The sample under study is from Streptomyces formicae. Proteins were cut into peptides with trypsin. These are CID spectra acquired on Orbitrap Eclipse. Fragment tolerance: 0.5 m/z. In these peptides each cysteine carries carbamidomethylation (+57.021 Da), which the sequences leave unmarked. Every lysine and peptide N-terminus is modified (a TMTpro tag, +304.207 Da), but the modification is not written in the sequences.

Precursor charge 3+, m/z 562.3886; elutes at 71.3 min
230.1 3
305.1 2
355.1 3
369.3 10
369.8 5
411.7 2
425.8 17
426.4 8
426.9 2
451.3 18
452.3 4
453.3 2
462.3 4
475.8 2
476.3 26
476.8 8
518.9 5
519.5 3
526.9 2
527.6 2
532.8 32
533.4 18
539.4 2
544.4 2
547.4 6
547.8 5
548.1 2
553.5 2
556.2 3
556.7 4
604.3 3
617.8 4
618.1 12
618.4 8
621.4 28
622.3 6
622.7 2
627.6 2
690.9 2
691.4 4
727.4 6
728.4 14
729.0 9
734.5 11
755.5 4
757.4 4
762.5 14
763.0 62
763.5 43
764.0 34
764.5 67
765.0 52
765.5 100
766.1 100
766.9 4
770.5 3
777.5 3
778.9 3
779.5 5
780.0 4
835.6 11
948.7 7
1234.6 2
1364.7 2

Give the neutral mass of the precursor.
That works out to 1684.144 Da: (m/z − 1.00728) × 3.

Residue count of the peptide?
A total of 7 residues.

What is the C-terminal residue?
Residue: lysine (K).

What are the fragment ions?
451.3 = y1, 621.4 = y3, 734.5 = y4, 835.6 = y5, 948.7 = y6, 369.3 = b1(2+), 425.8 = b2(2+), 476.3 = b3(2+), 532.8 = b4(2+), 618.1 = b6(2+), 547.4 = y2-NH3, 604.3 = y3-NH3, 452.3 = y1 iso1, 622.3 = y3 iso1

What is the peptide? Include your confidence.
{"KITIGIK": 0.99}

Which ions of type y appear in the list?
y1, y3, y4, y5 and y6.

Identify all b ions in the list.
b1, b2, b3, b4 and b6.

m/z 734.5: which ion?
The peak at m/z 734.5 is y4: the last 4 residues (IGIK), charge 1+.

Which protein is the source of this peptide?
Glutamate ABC transporter substrate-binding protein (J4032_09030, A0ABY3WPC1), residues 39 to 45; the same sequence is also encoded elsewhere (other genes: 1).